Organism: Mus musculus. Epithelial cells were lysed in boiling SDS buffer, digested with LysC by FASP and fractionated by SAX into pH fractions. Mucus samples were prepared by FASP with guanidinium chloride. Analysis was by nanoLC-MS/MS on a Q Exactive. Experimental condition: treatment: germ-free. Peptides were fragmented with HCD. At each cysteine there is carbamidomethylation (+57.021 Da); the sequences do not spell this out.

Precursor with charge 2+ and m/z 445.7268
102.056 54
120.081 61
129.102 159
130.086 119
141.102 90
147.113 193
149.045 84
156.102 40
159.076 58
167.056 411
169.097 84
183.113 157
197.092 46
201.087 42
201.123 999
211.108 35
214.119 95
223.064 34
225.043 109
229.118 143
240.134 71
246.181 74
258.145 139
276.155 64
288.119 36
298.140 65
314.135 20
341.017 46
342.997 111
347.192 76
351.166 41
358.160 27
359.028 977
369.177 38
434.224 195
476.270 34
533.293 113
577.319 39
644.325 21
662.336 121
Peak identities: 201.123 -> a2 | 434.224 -> y4 | 147.113 -> y1 | 129.102 -> y1-H2O | 229.118 -> b2 | 258.145 -> y2-H2O | 662.336 -> y6 | 130.086 -> y1-NH3 | 533.293 -> y5 | 347.192 -> y3 | 276.155 -> y2 | 159.076 -> SA internal | 102.056 -> imm E | 201.087 -> AE internal | 288.119 -> SAE internal | 211.108 -> b2-H2O | 358.160 -> b3 | 644.325 -> y6-H2O
Interpretation: DLEVSAEK
How sure: 99%
Lower-ranked matches: none in contention
PTMs: none; Precursor mass error: -0.3 ppm; Backbone bonds with an ion: 6 of 7; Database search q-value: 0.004; Taxon: Mus musculus